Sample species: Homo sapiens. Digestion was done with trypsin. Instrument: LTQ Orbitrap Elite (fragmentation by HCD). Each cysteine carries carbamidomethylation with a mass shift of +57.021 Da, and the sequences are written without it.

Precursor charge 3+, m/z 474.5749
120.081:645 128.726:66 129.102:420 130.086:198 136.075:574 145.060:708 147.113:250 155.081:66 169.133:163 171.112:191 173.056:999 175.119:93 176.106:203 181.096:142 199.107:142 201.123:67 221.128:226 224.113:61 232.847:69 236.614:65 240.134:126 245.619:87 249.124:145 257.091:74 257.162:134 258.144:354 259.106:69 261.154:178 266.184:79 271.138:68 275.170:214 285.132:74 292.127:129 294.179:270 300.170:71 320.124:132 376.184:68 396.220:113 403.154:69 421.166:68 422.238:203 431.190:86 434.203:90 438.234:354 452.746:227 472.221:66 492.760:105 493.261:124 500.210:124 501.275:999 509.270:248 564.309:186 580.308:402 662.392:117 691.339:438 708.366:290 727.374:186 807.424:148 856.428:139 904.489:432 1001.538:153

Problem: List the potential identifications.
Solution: [Carbamyl]-EFTPPVQAAYQK, 0.90

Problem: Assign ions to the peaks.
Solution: 173.06 b1 | 501.28 y9²⁺ | 145.06 a1 | 120.08 imm F | 136.08 imm Y | 691.34 y6-NH3 | 904.49 y8 | 129.10 y1-H2O | 580.31 y5 | 438.23 y3 | 258.14 y2-NH3 | 708.37 y6 | 294.18 int(PPV) | 147.11 y1 | 509.27 y4 | 452.75 y8²⁺ | 221.13 int(FT-CO) | 275.17 y2 | 422.24 int(PPVQ) | 130.09 y1-NH3 | 171.11 int(TP-CO) | 1001.54 y9 | 807.42 y7 | 249.12 int(FT) | 181.10 int(TP-H2O) | 199.11 int(TP) | 257.16 y2-H2O | 320.12 b2 | 292.13 a2 | 493.26 y9-NH3²⁺ 13C | 500.21 b4-H2O | 492.76 y9-NH3²⁺ | 434.20 int(QAAY) | 403.15 b3-H2O | 421.17 b3 | 271.14 int(QAA)

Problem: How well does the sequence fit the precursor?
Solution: Calculated m/z: 474.5735; error: +2.9 ppm.

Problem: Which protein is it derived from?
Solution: Hemoglobin subunit beta (HBB, P68871), residues 122 to 133.

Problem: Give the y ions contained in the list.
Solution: y1, y2, y3, y4, y5, y6, y7, y8 and y9.

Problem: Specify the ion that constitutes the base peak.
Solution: The ion at m/z 173.056 is b1, corresponding to the first residue (E), charge 1+.